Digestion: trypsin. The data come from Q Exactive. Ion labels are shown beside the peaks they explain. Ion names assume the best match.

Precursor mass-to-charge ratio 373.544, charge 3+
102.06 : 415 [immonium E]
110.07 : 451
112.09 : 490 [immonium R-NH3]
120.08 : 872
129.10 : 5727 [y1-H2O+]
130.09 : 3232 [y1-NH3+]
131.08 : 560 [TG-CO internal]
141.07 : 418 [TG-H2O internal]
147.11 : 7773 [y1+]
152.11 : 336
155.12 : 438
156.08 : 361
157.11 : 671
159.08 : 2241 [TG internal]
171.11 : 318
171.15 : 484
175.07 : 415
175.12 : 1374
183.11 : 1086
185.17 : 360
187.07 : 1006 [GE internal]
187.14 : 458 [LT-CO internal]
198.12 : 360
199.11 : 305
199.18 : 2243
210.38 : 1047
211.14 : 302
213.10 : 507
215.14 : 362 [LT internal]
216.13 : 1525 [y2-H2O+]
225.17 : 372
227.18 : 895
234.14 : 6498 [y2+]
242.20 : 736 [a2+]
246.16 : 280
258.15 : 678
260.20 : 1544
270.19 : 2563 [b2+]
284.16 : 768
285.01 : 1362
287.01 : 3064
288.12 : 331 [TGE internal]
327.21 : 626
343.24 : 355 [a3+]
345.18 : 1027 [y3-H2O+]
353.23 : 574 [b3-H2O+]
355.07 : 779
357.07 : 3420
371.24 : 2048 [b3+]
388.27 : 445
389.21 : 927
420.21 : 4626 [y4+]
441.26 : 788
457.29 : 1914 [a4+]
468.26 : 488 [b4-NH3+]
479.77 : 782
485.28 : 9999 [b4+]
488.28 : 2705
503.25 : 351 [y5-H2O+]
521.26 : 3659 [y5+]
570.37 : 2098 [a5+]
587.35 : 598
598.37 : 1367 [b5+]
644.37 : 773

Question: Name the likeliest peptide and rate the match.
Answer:
- RLTNLTGESK - firm

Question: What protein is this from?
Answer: Citrate synthase 2 (citZ, P39120), residues 276 to 285.

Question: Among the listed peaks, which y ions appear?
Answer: y1, y2, y4 and y5.

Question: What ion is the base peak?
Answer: m/z 485.28 is due to b4+, that is, the first 4 residues (RLTN), charge 1+.

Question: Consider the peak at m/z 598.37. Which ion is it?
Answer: m/z: 598.37 | Ion: b5+ | Description: the first 5 residues (RLTNL), charge 1+